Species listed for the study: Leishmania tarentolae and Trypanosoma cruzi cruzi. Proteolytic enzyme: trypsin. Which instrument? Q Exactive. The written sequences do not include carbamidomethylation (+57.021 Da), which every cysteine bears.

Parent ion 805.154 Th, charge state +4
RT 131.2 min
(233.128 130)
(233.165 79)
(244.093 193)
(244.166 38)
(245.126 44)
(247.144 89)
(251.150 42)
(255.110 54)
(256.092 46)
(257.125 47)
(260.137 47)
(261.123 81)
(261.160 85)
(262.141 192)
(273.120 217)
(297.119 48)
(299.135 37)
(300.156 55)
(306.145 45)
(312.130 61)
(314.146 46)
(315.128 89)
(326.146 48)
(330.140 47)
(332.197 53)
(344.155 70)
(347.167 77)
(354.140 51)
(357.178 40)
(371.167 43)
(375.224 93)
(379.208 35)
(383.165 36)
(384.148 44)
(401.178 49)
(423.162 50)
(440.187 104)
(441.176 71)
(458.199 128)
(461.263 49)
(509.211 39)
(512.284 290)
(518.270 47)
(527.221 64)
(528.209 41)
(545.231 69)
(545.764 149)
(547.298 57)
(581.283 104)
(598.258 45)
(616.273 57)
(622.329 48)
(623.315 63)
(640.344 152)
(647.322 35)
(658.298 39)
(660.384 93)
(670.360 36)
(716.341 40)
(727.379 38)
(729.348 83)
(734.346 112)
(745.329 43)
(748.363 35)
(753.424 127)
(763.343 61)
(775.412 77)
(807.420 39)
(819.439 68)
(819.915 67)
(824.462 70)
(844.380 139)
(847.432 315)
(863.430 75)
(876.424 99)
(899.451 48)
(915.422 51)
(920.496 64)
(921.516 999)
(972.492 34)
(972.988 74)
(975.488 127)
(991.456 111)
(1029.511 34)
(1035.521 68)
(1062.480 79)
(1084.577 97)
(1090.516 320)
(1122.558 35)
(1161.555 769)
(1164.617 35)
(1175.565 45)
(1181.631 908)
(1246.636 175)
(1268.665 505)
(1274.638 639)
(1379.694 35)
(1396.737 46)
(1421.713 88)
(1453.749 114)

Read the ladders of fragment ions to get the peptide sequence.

For the precursor at m/z 805.154 in charge state 4+, the neutral mass is 3216.587 Da.

y ladder from the C-terminus, baseline water + proton = 19.018:
y2 262.141: +243.123 = a gap that may be D + K, or R + S (this step gives no order)
y3 375.224: +113.083 = L/I
y4 512.284: +137.060 = H
y5 640.344: +128.060 = Q
y6 753.424: +113.080 = L/I
y7 824.462: +71.038 = A
y8 921.516: +97.054 = P
y9 1084.577: +163.061 = Y
y10 1181.631: +97.054 = P
y11 1268.665: +87.034 = S
y12 1396.737: +128.072 = Q
y13 1453.749: +57.012 = G
What is left from the last y ion to MH+: 1763.85 = a stretch of undetermined residues

b series, N-terminal end first, starting from the mass of a proton (1.007):
b2 247.144: +246.137 = a gap that may be F + V (this step gives no order)
b4 518.270: +271.126 = a gap that may be D + R (this step gives no order)
b5 647.322: +129.052 = E
b6 734.346: +87.024 = S
b7 847.432: +113.086 = L/I
b8 975.488: +128.056 = Q
b9 1090.516: +115.028 = D
b10 1161.555: +71.039 = A
b11 1274.638: +113.083 = L/I
b12 1421.713: +147.075 = F

b 1421.713 plus y 1453.749 differs from the neutral mass plus two protons by 343.14 = a stretch of undetermined residues

What the steps support is <gap 246.137><gap 271.126>ESLQDALF<gap 343.14>GQSPYPALQHL<gap 243.123>; they leave the rest open. Any L could be I.

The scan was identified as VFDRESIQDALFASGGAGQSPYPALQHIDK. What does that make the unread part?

VF accounts for the 246.137 gap (calc. 246.137).
DR accounts for the 271.126 gap (calc. 271.128).
ASGGA accounts for the 343.14 gap (calc. 343.149).
DK accounts for the 243.123 gap (calc. 243.122).
Peptide mass: 3216.584 Da (calculated).

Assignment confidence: 99%
Labelled peaks: 262.141 -> y2 +DK; 375.224 -> y3 +I; 512.284 -> y4 +H; 640.344 -> y5 +Q; 753.424 -> y6 +L; 824.462 -> y7 +A; 921.516 -> y8 +P; 461.263 -> y8++; 1084.577 -> y9 +Y; 1181.631 -> y10 +P; 1268.665 -> y11 +S; 1396.737 -> y12 +Q; 1453.749 -> y13 +G; 727.379 -> y13++; 819.915 -> y16++ +GGA; 863.430 -> y17++ +S; 972.492 -> y19++ +FA; 748.363 -> y22+++ +DAL; 247.144 -> b2 +VF; 518.270 -> b4 +DR; 647.322 -> b5 +E; 734.346 -> b6 +S; 847.432 -> b7 +I; 975.488 -> b8 +Q; 1090.516 -> b9 +D; 545.764 -> b9++; 1161.555 -> b10 +A; 581.283 -> b10++; 1274.638 -> b11 +L; 1421.713 -> b12 +F; 622.329 -> y5-H2O; 623.315 -> y5-NH3; 1164.617 -> y10-NH3; 1379.694 -> y12-NH3; 344.155 -> b3-H2O; 716.341 -> b6-H2O; 819.439 -> a7; 1246.636 -> a11; 233.128 -> int(PY-CO); 233.165 -> int(LF-CO); 244.093 -> int(QD); 251.150 -> int(HI); 255.110 -> int(GQS-H2O); 257.125 -> int(AGQ); 261.123 -> int(PY); 261.160 -> int(LF); 273.120 -> int(GQS); 300.156 -> int(DAL); 306.145 -> int(FAS); 314.146 -> int(GAGQ); 315.128 -> int(QDA); 332.197 -> int(ALF); 357.178 -> int(IQD); 379.208 -> int(LQH); 383.165 -> int(DRE-H2O); 401.178 -> int(DRE); 547.298 -> int(PALQH); 660.384 -> int(PALQHI); 670.360 -> int(PYPALQ); 972.988 -> y19++ M+1